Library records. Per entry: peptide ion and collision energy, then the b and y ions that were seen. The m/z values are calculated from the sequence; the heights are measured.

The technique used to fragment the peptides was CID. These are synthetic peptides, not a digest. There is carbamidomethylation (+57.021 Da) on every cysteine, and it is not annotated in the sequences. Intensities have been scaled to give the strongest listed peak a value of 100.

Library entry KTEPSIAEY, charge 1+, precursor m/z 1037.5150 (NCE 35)
m=311.1237 i=1 y2, m=359.1925 i=2 b3, m=382.1609 i=2 y3, m=456.2453 i=1 b4, m=495.2449 i=2 y4, m=543.2773 i=4 b5, m=582.2770 i=1 y5, m=656.3614 i=29 b6
m=679.3297 i=100 y6, m=727.3985 i=29 b7, m=808.3723 i=7 y7, m=856.4411 i=72 b8, m=909.4200 i=5 y8

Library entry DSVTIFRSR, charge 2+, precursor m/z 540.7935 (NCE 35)
m=175.1190 i=2 y1, m=203.0663 i=1 b2, m=262.1510 i=2 y2, m=283.1639 i=1 y4++, m=302.1347 i=1 b3, m=339.7059 i=2 y5++, m=390.2298 i=6 y6++, m=403.1823 i=2 b4
m=418.2521 i=1 y3, m=439.7640 i=4 y7++, m=453.7376 i=1 b8++, m=483.2800 i=100 y8++, m=565.3205 i=4 y4, m=678.4045 i=2 y5, m=779.4523 i=4 y6, m=819.4359 i=2 b7
m=878.5207 i=1 y7, m=906.4680 i=2 b8, m=965.5527 i=1 y8

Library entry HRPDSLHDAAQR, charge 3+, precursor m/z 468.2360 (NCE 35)
m=175.1190 i=6 y1, m=223.1295 i=1 y4++, m=253.6271 i=5 b4++, m=280.6430 i=1 y5++, m=294.1673 i=15 b2, m=297.1432 i=2 b5++, m=303.1775 i=3 y2, m=349.1725 i=81 y6++
m=353.6852 i=12 b6++, m=374.2146 i=19 y3, m=391.2201 i=5 b3, m=405.7145 i=29 y7++, m=422.2146 i=64 b7++, m=445.2518 i=51 y4, m=449.2305 i=50 y8++, m=479.7281 i=34 b8++
m=506.2470 i=35 b4, m=515.2466 i=17 b9++, m=550.7653 i=10 b10++, m=555.2703 i=18 y10++, m=560.2787 i=100 y5, m=593.2791 i=7 b5, m=614.7945 i=11 b11++, m=633.3209 i=10 y11++
m=697.3376 i=16 y6, m=706.3631 i=49 b6, m=810.4217 i=1 y7, m=843.4220 i=1 b7, m=897.4537 i=2 y8, m=958.4490 i=1 b8, m=1012.4807 i=1 y9, m=1100.5232 i=1 b10

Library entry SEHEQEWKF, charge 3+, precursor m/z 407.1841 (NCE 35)
m=166.0863 i=100 y1, m=217.0819 i=5 b2, m=242.0953 i=20 b4++, m=294.1812 i=10 y2, m=306.1246 i=19 b5++, m=354.1408 i=6 b3, m=369.1845 i=3 y5++, m=370.6459 i=23 b6++
m=433.7058 i=2 y6++, m=480.2605 i=34 y3, m=483.1834 i=4 b4, m=502.2352 i=21 y7++, m=527.7331 i=9 b8++, m=566.7565 i=4 y8++, m=609.3031 i=16 y4, m=611.2420 i=5 b5
m=737.3617 i=1 y5, m=740.2845 i=2 b6, m=866.4043 i=1 y6, m=926.3639 i=5 b7